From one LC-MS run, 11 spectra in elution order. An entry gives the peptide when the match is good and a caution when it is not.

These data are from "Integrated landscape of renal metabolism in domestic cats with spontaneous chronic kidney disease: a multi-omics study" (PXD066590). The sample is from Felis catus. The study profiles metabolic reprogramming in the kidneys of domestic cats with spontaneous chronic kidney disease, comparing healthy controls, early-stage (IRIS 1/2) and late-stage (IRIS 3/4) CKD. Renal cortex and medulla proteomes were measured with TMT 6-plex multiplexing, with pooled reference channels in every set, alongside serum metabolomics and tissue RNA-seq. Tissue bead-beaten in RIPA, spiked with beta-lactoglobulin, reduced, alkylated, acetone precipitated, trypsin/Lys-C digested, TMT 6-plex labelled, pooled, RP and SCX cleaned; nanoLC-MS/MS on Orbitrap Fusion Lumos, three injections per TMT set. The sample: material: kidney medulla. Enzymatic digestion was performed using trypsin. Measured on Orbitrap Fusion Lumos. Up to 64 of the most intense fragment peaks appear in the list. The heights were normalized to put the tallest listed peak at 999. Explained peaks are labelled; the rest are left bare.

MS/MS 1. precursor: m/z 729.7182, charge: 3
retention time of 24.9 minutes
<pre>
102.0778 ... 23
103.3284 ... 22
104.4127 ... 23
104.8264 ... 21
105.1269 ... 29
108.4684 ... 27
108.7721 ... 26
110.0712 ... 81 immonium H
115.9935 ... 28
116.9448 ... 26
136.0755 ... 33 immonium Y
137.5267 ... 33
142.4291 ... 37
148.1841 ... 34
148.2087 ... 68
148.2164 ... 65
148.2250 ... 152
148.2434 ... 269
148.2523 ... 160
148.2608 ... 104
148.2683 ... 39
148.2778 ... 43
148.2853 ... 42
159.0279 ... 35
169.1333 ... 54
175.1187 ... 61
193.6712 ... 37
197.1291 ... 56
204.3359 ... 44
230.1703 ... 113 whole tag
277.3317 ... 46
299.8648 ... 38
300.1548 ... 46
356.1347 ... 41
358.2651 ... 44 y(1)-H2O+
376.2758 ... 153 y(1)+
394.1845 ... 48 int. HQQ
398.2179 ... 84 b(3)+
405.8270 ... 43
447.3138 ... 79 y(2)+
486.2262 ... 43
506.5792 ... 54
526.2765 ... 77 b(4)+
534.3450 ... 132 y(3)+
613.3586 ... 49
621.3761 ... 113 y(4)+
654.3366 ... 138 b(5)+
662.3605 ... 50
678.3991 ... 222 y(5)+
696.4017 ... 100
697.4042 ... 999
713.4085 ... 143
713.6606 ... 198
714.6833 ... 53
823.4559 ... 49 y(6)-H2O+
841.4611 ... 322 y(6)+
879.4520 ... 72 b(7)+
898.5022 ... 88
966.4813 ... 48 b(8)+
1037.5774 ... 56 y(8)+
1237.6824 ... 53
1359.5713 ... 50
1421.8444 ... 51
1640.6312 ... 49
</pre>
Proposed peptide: FIHQQPQSPSPVYGSSAK[TMT6plex]
Confidence: firm, 99%
Calculated mass: 2186.1323 Da
Protein: Paxillin (PXN, A0ABI7ZX44)
Species: Felis catus

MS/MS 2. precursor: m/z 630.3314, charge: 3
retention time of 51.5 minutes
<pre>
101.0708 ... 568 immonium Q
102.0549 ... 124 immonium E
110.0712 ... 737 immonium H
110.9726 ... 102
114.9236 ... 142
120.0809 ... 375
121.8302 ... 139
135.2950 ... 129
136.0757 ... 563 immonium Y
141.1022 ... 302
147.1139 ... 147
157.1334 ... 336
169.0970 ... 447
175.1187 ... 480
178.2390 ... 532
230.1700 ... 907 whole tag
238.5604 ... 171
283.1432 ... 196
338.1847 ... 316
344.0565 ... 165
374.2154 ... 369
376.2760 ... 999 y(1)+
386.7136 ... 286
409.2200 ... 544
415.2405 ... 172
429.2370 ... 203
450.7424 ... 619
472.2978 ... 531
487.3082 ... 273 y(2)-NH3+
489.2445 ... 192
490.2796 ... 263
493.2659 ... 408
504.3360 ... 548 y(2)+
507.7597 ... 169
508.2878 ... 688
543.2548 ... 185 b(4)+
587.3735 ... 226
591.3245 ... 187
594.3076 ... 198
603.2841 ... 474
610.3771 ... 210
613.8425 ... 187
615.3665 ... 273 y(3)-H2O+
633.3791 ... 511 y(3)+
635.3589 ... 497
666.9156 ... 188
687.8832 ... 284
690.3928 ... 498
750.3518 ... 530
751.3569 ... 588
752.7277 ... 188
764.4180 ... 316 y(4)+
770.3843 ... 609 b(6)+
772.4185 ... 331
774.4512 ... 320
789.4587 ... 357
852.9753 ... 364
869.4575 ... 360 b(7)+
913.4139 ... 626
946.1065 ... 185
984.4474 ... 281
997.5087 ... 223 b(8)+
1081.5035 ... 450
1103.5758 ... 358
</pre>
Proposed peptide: LEYHQVVQQMEQK[TMT6plex]
Confidence: firm, 99%
Calculated mass: 1887.9716 Da
Protein: EF-hand domain-containing protein (NUCB2, A0ABI7XS89)
Species: Felis catus

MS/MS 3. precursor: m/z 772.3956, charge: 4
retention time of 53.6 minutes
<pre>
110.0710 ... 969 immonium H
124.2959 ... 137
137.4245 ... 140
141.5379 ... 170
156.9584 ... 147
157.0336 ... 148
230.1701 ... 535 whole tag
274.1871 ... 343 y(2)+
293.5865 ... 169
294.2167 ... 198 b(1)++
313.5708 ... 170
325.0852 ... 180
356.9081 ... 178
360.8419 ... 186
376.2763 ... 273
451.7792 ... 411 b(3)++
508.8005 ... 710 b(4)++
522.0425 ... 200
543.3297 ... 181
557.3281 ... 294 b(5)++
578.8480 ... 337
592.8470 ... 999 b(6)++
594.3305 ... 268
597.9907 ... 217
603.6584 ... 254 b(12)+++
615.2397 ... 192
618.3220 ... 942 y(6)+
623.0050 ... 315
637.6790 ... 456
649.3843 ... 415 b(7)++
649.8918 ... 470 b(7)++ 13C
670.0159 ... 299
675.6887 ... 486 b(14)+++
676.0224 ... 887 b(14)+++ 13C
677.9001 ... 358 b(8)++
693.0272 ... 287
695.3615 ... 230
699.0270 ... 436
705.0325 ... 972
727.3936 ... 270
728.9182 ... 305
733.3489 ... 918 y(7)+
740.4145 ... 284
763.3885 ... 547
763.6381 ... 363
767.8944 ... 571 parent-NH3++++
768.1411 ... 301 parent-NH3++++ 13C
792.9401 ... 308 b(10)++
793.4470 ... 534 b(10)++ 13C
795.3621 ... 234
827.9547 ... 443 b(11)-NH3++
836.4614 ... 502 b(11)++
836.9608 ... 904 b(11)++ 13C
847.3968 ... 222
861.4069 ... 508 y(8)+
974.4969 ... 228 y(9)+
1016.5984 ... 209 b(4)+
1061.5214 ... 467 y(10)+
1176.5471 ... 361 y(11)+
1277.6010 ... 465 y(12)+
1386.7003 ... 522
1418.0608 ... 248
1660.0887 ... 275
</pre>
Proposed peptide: [TMT6plex]-K[TMT6plex]WENPALGTESHTDSLQN[Deamidated]GSAEVR with an M+1 precursor
Confidence: good, 90%
Calculated mass: 3084.5518 Da
Protein: LIM zinc-binding domain-containing protein (LIMA1, A0ABI8ABU0)
Species: Felis catus

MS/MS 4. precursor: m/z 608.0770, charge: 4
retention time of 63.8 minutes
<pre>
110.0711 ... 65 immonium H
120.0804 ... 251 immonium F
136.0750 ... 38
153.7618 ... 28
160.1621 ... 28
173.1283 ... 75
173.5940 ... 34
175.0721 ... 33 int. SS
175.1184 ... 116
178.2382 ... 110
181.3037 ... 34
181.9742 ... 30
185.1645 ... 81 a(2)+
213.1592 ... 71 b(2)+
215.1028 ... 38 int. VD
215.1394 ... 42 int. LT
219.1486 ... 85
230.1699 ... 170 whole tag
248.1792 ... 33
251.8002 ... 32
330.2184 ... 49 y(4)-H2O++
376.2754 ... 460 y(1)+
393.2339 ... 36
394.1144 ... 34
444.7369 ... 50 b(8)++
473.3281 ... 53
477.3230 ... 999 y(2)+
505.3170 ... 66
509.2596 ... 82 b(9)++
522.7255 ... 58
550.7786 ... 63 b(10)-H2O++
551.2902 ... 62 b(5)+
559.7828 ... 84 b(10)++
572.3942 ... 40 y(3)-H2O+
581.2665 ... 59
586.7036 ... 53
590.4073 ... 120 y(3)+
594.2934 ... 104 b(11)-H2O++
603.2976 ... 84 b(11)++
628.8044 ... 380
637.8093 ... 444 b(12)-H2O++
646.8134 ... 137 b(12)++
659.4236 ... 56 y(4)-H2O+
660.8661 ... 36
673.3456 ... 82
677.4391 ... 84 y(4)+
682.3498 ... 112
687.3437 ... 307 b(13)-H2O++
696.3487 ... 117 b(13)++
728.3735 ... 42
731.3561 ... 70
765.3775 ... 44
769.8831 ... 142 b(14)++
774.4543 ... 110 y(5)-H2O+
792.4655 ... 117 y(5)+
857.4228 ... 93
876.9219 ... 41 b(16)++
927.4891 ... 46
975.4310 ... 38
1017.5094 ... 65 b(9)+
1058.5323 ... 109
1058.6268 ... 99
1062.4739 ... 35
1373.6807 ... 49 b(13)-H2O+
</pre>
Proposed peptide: LVSNHSLHETSSVFVDSLTK[TMT6plex]
Confidence: firm, 99%
Calculated mass: 2428.2801 Da
Protein: Calponin-homology (CH) domain-containing protein (FLNA, A0ABI7VSR4)
Species: Felis catus

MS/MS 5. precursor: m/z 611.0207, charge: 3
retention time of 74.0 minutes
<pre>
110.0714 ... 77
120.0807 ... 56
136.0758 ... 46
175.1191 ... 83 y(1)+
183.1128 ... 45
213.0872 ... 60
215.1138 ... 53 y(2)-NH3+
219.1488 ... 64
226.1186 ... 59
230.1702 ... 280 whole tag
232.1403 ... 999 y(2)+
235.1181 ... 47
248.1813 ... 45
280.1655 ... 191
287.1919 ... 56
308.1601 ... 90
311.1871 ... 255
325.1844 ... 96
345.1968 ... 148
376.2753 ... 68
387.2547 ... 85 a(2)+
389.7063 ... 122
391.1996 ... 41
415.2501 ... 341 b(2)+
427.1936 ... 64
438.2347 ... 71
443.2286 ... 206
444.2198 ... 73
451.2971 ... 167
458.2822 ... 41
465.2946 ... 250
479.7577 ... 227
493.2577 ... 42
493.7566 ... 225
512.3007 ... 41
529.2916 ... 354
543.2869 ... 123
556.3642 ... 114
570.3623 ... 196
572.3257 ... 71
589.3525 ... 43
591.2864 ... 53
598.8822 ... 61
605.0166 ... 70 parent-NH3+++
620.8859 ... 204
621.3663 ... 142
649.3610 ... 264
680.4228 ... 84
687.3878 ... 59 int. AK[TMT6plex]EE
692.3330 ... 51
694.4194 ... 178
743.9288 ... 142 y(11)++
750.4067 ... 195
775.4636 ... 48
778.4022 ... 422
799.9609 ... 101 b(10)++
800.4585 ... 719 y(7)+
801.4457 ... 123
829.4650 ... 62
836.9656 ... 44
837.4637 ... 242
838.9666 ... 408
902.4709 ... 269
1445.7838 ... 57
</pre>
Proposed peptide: [TMT6plex]-NAK[TMT6plex]EEIDVLQGR with an M+1 precursor
Confidence: fair, 75%

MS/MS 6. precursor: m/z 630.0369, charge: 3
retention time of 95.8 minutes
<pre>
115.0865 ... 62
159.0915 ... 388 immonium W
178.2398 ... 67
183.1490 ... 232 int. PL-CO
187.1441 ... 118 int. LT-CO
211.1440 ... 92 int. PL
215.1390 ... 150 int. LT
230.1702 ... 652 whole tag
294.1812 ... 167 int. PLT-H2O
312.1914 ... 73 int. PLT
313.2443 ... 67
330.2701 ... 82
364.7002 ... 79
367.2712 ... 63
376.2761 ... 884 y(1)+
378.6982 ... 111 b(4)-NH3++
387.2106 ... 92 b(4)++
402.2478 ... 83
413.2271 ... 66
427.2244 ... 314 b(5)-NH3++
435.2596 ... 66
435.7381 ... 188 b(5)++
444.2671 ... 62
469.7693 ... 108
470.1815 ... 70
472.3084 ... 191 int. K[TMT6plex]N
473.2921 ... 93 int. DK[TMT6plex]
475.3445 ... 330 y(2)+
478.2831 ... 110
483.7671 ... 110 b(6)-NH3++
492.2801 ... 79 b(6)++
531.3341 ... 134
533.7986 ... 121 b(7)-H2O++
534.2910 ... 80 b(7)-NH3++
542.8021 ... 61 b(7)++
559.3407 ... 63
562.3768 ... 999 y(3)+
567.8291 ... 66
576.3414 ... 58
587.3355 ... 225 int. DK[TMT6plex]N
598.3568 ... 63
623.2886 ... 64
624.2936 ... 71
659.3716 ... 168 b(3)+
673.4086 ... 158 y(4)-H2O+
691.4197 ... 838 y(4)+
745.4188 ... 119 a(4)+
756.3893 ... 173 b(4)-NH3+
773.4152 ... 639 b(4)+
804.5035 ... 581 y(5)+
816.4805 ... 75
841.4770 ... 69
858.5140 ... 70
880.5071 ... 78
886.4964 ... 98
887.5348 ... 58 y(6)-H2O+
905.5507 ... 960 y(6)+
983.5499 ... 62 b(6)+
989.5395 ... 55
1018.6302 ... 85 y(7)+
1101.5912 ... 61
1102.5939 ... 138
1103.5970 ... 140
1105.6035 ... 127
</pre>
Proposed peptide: WDK[TMT6plex]NPLTLESVK[TMT6plex]
Confidence: firm, 99%
Calculated mass: 1887.0871 Da
Protein: Phosphoglucomutase 2 (PGM2, A0ABI7YVM4)
Species: Felis catus

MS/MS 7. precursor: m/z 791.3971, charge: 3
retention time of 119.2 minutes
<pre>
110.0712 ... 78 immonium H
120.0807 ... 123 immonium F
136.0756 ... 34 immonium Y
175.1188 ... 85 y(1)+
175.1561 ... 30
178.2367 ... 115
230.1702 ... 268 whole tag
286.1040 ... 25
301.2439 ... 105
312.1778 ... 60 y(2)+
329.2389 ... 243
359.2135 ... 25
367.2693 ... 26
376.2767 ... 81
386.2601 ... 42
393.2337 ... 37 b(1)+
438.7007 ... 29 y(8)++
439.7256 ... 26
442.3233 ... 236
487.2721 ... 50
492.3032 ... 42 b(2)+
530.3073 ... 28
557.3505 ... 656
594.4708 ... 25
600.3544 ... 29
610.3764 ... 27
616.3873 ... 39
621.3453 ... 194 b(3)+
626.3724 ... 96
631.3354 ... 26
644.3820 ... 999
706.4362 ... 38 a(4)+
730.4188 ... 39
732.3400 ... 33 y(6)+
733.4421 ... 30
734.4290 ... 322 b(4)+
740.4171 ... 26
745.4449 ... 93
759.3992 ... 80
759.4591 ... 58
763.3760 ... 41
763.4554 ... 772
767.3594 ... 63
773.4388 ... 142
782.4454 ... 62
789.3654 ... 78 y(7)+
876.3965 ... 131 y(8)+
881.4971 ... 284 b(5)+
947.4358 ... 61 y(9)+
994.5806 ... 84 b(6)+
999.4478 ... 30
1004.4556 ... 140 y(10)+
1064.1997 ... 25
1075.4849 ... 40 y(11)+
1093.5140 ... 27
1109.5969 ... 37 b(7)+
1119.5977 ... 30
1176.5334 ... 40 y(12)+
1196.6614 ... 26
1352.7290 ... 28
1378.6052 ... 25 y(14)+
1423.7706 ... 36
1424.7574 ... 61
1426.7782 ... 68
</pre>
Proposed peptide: [TMT6plex]-YVELFLN[Deamidated]STAGASGGAYEHR
Confidence: good, 95%
Calculated mass: 2371.1647 Da
Protein: RRM domain-containing protein (HNRNPH1, A0ABI7ZRR1)
Species: Felis catus

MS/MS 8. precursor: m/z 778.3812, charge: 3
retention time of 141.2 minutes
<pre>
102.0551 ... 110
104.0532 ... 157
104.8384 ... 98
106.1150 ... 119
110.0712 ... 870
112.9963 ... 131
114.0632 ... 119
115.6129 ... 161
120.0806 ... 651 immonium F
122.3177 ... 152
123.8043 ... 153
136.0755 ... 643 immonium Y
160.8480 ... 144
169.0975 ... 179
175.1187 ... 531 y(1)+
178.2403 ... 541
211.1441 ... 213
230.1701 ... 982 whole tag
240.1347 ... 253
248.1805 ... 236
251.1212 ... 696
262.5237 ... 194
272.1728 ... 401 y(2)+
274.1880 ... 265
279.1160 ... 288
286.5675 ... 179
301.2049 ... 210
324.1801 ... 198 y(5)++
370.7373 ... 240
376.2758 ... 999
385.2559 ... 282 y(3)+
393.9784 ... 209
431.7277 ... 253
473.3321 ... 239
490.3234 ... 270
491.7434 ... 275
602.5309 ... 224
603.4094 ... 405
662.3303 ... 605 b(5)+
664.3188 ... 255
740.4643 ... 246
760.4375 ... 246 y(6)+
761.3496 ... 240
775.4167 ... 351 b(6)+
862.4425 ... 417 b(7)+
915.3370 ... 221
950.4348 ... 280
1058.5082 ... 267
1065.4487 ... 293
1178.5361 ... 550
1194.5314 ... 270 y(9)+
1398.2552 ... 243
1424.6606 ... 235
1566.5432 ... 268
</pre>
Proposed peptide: [TMT6plex]-SSSGNISLYC[Carbamidomethyl]C[Carbamidomethyl]NLFDLPR with an M+1 precursor
Confidence: firm, 99%
Calculated mass: 2331.1190 Da
Protein: Thiopurine S-methyltransferase (TPMT, Q6EIC1)
Species: Felis catus

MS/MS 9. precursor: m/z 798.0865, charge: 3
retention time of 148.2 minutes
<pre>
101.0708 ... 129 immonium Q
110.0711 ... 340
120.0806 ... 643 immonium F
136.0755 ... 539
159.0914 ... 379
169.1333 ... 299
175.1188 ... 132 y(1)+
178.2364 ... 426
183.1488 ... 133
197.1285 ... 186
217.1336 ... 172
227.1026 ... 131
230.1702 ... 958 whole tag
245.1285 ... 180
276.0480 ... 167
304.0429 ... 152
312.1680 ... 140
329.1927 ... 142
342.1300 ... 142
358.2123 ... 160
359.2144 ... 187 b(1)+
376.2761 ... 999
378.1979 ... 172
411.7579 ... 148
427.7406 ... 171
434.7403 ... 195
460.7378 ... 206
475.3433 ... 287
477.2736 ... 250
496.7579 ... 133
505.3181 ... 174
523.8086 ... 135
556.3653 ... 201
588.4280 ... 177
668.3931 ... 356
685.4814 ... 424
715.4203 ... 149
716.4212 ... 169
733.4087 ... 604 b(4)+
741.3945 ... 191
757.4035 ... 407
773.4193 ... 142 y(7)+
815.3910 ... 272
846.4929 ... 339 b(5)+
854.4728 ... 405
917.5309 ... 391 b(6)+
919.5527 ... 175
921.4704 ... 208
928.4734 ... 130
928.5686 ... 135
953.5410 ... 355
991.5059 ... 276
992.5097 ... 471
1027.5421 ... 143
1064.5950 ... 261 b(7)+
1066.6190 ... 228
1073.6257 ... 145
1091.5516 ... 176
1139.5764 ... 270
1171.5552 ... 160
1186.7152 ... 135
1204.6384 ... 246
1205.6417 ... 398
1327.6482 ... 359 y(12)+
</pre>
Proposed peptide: [TMT6plex]-EIFNIAFPEEQAEAVAVER with an M+1 precursor
Confidence: fair, 75%

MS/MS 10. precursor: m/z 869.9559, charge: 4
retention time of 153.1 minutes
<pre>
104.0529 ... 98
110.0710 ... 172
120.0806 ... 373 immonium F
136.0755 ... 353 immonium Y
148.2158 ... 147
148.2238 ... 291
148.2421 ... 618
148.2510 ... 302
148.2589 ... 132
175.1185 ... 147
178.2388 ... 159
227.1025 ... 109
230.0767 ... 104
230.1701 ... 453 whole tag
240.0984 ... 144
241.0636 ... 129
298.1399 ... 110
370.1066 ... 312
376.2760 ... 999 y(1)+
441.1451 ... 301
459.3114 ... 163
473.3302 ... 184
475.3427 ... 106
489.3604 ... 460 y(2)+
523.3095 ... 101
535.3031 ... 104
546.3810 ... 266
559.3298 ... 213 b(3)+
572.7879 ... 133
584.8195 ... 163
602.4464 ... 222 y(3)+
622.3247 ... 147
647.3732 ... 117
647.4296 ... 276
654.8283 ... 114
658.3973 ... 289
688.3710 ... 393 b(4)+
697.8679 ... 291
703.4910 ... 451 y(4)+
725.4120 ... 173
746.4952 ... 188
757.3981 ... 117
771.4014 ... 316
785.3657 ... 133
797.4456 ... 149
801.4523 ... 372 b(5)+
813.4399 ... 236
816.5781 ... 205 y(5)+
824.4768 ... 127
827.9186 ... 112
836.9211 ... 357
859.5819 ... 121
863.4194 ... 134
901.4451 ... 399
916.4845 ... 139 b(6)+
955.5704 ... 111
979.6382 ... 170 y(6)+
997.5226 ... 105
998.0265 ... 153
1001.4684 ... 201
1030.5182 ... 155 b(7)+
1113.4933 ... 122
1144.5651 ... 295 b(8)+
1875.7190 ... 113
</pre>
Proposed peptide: [TMT6plex]-SIEELN[Deamidated]NNVESVSQSSSSTFQYITLLK[TMT6plex]
Confidence: good, 85%
Calculated mass: 3475.7976 Da
Protein: Fibrinogen beta chain (FGB, A0ABI7Z0Z5)
Species: Felis catus

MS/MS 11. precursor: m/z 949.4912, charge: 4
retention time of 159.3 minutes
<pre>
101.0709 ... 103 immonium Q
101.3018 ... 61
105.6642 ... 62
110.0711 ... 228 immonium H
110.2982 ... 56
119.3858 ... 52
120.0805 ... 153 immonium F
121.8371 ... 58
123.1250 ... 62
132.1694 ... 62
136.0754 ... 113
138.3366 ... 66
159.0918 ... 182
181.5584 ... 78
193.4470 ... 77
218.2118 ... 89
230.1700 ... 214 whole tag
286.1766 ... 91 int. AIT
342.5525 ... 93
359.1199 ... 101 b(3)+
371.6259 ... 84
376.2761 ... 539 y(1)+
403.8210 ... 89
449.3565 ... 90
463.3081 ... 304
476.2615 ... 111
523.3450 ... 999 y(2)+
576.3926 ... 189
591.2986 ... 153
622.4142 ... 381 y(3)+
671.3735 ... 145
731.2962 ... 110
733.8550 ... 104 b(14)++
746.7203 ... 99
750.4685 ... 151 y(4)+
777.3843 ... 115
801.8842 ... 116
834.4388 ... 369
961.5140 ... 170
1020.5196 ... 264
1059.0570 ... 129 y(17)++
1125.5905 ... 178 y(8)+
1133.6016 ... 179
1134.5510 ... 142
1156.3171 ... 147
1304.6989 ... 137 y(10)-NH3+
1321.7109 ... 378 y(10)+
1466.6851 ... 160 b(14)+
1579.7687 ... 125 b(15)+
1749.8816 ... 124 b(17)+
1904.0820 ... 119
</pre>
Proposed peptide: DQDFLAGPHISVADLVAITELMHPVSAGC[Carbamidomethyl]QVFK[TMT6plex]
Confidence: good, 90%
Calculated mass: 3793.9374 Da